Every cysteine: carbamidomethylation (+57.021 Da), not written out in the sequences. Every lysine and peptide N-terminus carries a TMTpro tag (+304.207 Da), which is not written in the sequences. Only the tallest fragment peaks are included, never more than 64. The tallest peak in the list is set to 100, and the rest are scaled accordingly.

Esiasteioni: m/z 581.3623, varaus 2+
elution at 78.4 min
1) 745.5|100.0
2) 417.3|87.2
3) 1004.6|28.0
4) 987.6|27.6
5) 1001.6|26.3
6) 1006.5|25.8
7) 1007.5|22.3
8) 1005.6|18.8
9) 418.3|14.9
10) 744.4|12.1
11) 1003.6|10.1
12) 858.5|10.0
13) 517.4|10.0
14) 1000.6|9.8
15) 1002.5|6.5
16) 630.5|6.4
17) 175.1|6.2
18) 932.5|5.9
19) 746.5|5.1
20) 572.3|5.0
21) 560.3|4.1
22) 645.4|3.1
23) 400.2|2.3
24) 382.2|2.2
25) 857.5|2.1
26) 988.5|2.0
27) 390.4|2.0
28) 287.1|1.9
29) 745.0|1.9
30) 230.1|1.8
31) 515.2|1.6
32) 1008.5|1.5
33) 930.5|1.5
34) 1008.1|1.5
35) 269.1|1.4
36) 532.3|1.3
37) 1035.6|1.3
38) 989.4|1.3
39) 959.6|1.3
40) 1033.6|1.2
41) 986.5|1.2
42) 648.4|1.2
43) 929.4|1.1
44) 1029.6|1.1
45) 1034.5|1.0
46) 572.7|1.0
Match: LVLDLER [99%]
Formula: C46[13C]7H93N11[15N]2O15
Monoisotopic mass: 1160.7090 Da
Error: +0.9 ppm
Bond coverage: 6 of 6
Precursor neutral mass: 1160.710 Da
Stretches of unproven order: none
Ions assigned: 175.1 = y1 +R; 417.3 = y3 +LE; 645.4 = y5 +LD; 744.4 = y6 +V; 418.3 = b1 +L; 517.4 = b2 +V; 630.5 = b3 +L; 745.5 = b4 +D; 858.5 = b5 +L; 987.6 = b6 +E; 400.2 = y3-NH3; 572.3 = precursor-H2O 2+; 746.5 = b4 M+1; 988.5 = b6 M+1

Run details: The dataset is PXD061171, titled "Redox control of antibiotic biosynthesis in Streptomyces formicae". The sample was obtained from Streptomyces formicae. Sample conditions: material: whole-cell biomass; medium: SFM agar; time: 5 days growth. enzyme=trypsin. Acquisition: CID on Orbitrap Eclipse. Expect fragment mass errors of up to 0.5 m/z.